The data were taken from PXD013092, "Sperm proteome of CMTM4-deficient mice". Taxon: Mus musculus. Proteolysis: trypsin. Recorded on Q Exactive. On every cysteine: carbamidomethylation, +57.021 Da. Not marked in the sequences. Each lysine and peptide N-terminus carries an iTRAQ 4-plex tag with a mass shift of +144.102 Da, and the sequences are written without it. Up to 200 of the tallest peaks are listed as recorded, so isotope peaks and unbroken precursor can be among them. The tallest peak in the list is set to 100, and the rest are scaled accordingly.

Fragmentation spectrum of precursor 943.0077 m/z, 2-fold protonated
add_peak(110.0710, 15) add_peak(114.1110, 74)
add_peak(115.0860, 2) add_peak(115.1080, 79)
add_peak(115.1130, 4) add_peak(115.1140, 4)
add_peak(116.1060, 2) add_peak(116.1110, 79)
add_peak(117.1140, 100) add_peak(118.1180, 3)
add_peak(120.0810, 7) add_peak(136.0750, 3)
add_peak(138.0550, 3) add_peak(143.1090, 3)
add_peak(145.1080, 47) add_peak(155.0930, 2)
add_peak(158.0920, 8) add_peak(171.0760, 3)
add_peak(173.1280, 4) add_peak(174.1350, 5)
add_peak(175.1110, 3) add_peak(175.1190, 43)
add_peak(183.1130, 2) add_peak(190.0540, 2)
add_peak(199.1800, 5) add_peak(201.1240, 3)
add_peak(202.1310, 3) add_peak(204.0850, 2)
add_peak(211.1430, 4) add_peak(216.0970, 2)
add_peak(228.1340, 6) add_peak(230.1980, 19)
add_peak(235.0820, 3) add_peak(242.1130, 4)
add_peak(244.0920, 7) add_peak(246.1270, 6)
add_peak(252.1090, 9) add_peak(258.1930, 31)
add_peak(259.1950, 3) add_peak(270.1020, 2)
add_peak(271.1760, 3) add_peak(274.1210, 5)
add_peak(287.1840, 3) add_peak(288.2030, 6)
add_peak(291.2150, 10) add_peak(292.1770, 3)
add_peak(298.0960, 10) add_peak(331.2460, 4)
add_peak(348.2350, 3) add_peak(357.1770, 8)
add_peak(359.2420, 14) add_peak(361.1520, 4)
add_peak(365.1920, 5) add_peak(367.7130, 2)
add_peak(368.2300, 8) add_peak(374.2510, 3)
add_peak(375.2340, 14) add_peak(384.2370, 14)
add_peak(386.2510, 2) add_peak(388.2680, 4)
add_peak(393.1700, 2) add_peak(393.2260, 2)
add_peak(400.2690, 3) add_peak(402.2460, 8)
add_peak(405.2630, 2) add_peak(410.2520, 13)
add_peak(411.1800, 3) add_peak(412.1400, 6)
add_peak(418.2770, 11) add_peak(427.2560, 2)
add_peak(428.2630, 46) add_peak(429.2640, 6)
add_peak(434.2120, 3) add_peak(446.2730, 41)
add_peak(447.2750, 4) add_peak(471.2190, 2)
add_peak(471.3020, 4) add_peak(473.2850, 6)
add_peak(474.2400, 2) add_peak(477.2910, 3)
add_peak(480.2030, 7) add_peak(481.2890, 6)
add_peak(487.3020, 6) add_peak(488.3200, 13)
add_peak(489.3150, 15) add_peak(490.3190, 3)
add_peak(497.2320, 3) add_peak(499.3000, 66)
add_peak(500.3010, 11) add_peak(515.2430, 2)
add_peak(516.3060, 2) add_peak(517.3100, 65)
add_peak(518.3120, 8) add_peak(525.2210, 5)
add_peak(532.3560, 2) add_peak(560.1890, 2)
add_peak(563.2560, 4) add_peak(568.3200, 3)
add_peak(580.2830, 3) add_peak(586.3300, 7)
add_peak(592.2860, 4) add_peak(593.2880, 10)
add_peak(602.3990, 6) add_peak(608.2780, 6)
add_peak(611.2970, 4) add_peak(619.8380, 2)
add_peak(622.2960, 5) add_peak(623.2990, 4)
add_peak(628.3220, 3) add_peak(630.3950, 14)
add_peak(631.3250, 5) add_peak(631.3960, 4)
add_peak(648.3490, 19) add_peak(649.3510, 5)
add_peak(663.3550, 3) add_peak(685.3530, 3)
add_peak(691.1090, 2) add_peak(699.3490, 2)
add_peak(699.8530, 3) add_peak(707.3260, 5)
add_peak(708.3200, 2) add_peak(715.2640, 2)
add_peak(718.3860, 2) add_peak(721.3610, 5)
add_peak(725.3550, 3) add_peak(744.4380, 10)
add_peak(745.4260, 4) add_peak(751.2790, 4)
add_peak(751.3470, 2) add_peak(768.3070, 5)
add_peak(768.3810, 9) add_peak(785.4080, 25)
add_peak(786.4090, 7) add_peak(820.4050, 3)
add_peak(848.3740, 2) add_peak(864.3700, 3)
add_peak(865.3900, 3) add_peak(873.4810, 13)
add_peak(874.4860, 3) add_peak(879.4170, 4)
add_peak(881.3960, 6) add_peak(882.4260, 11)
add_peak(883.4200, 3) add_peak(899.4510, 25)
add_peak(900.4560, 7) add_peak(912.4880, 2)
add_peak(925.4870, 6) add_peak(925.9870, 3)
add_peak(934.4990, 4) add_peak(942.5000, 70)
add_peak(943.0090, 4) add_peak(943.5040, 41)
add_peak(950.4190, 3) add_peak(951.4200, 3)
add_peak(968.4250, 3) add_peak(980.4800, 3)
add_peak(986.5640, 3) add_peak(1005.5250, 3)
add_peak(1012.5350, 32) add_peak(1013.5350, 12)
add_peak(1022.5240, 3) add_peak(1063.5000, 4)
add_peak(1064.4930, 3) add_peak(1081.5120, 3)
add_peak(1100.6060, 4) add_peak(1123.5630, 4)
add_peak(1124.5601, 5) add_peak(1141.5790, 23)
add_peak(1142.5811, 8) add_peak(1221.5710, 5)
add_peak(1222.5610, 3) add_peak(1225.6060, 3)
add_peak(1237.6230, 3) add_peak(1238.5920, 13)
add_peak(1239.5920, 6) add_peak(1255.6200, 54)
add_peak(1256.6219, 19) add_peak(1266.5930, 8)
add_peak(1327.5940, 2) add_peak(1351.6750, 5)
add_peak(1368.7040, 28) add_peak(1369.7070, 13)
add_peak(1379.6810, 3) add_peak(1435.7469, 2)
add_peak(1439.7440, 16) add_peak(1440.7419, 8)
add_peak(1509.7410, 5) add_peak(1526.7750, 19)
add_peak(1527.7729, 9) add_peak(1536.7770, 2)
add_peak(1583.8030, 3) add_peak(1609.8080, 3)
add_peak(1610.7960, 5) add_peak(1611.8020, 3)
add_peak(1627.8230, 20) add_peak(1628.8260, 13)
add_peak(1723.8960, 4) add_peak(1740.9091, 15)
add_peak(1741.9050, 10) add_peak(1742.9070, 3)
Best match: LTSAINELNHCLSLR [near certain, 99%]
Modified residues: only the fixed ones
Molecular formula: C77[13C]3H137N24[15N]O25S
Precursor error: -0.0 ppm
Matched intensity: 73%
Bond coverage: 14 of 14
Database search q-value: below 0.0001
From protein: Bifunctional glutamate/proline--tRNA ligase (Eprs1, Q8CGC7)
Protein positions: 95-109
Organism: Mus musculus
Observed mass: 1884.001 Da
Residues whose order the peaks leave open: none
Ions assigned:
- 175.1190: y(1)
- 288.2030: y(2)
- 375.2340: y(3)
- 488.3200: y(4)
- 648.3490: y(5)
- 785.4080: y(6)
- 899.4510: y(7)
- 1012.5350: y(8)
- 1141.5790: y(9)
- 1255.6200: y(10)
- 1368.7040: y(11)
- 1439.7440: y(12)
- 1526.7750: y(13)
- 1627.8230: y(14)
- 258.1930: b(1)
- 359.2420: b(2)
- 446.2730: b(3)
- 517.3100: b(4)
- 630.3950: b(5)
- 744.4380: b(6)
- 873.4810: b(7)
- 986.5640: b(8)
- 1100.6060: b(9)
- 699.3490: b(11)++
- 158.0920: y(1)-NH3
- 271.1760: y(2)-NH3
- 631.3250: y(5)-NH3
- 768.3810: y(6)-NH3
- 882.4260: y(7)-NH3
- 1123.5630: y(9)-H2O
- 1124.5601: y(9)-NH3
- 1238.5920: y(10)-NH3
- 1351.6750: y(11)-NH3
- 1509.7410: y(13)-NH3
- 1609.8080: y(14)-H2O
- 1610.7960: y(14)-NH3
- 428.2630: b(3)-H2O
- 499.3000: b(4)-H2O
- 1379.6810: b(11)-H2O
- 230.1980: a(1)
- 331.2460: a(2)
- 418.2770: a(3)
- 489.3150: a(4)
- 602.3990: a(5)
- 934.4990: p-NH3++
- 943.0090: p++
- 173.1280: int. LS-CO
- 183.1130: int. LS-H2O
- 201.1240: int. LS
- 216.0970: int. NE-CO
- 228.1340: int. IN
- 244.0920: int. NE
- 246.1270: int. CL-CO
- 252.1090: int. NH
- 270.1020: int. HC-CO
- 274.1210: int. CL
- 298.0960: int. HC
- 357.1770: int. INE
- 361.1520: int. CLS
- 365.1920: int. LNH
- 411.1800: int. HCL
- 412.1400: int. NHC
- 471.2190: int. NELN
- 474.2400: int. CLSL
- 525.2210: int. LNHC
- 110.0710: immonium H
- 145.1080: intact tag
- 114.1110: tag reporter
- 115.1080: tag reporter
- 115.1130: tag reporter
- 115.1140: tag reporter
- 116.1060: tag reporter
- 116.1110: tag reporter
- 117.1140: tag reporter
- 118.1180: tag reporter 13C
- 259.1950: b(1) 13C
- 429.2640: b(3)-H2O 13C
- 447.2750: b(3) 13C
- 490.3190: a(4) 13C
- 500.3010: b(4)-H2O 13C
- 518.3120: b(4) 13C
- 631.3960: b(5) 13C
- 649.3510: y(5) 13C
- 699.8530: b(11)++ 13C
- 786.4090: y(6) 13C
- 874.4860: b(7) 13C
- 900.4560: y(7) 13C
- 1013.5350: y(8) 13C
- 1142.5811: y(9) 13C
- 1239.5920: y(10)-NH3 13C
- 1256.6219: y(10) 13C
- 1369.7070: y(11) 13C
- 1440.7419: y(12) 13C
- 1527.7729: y(13) 13C
- 1611.8020: y(14)-NH3 13C
- 1628.8260: y(14) 13C